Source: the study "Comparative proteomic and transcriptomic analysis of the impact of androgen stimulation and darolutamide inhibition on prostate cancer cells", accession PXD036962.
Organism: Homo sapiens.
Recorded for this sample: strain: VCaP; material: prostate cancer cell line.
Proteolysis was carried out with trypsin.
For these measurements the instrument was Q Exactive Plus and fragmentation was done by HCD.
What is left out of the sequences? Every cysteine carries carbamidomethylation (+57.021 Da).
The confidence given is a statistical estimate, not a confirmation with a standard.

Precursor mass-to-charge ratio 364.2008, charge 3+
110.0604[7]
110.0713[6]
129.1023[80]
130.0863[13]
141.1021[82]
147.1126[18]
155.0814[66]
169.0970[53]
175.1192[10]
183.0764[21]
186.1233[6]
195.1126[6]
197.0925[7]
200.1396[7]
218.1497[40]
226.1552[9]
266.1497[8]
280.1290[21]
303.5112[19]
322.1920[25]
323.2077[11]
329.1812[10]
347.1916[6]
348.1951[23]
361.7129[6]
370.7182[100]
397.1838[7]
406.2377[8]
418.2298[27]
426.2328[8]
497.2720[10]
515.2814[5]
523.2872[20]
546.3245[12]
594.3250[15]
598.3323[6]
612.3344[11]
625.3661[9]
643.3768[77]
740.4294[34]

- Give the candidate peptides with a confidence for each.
  PAAPAAPAPAEK
Confidence in the match: good

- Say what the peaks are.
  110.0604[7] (none)
110.0713[6] (none)
129.1023[80] (y1-H2O+)
130.0863[13] (y1-NH3+)
141.1021[82] (a2+)
147.1126[18] (y1+)
155.0814[66] (none)
169.0970[53] (b2+)
175.1192[10] (none)
183.0764[21] (none)
186.1233[6] (none)
195.1126[6] (none)
197.0925[7] (none)
200.1396[7] (none)
218.1497[40] (none)
226.1552[9] (none)
266.1497[8] (int PAP)
280.1290[21] (none)
303.5112[19] (none)
322.1920[25] (none)
323.2077[11] (none)
329.1812[10] (y3-H2O+)
347.1916[6] (y3+)
348.1951[23] (none)
361.7129[6] (none)
370.7182[100] (none)
397.1838[7] (none)
406.2377[8] (none)
418.2298[27] (none)
426.2328[8] (y9++)
497.2720[10] (y11++)
515.2814[5] (y5+)
523.2872[20] (none)
546.3245[12] (none)
594.3250[15] (y6-H2O+)
598.3323[6] (none)
612.3344[11] (y6+)
625.3661[9] (none)
643.3768[77] (none)
740.4294[34] (none)

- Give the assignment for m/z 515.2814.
  Ion y5+ is the peak at m/z 515.2814: the last 5 residues (APAEK), charge 1+.

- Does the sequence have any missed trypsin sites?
  Count: 0.